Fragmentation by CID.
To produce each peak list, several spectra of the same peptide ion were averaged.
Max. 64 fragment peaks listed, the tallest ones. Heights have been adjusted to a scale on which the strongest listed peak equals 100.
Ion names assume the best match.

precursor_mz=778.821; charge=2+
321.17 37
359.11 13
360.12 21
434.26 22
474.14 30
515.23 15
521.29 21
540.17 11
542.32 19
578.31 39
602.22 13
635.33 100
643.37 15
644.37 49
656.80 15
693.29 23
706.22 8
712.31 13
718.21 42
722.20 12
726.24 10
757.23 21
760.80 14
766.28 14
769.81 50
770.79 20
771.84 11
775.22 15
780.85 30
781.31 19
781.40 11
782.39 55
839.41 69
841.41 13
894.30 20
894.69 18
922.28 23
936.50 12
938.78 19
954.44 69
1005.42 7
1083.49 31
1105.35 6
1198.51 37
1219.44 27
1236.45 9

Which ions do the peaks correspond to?
321.17 is y3, 434.26 is y4, 521.29 is y5, 578.31 is y6, 635.33 is y7, 782.39 is y8, 839.41 is y9, 954.44 is y10, 1083.49 is y11, 1198.51 is y12, 359.11 is b4, 474.14 is b5, 718.21 is b7, 775.22 is b8, 922.28 is b9, 1236.45 is b13, 757.23 is b8-H2O, 1105.35 is b12-H2O, 894.30 is a9, 769.81 is p-H2O²⁺

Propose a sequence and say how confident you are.
DGGEDEDGFGGSISSK [very strong]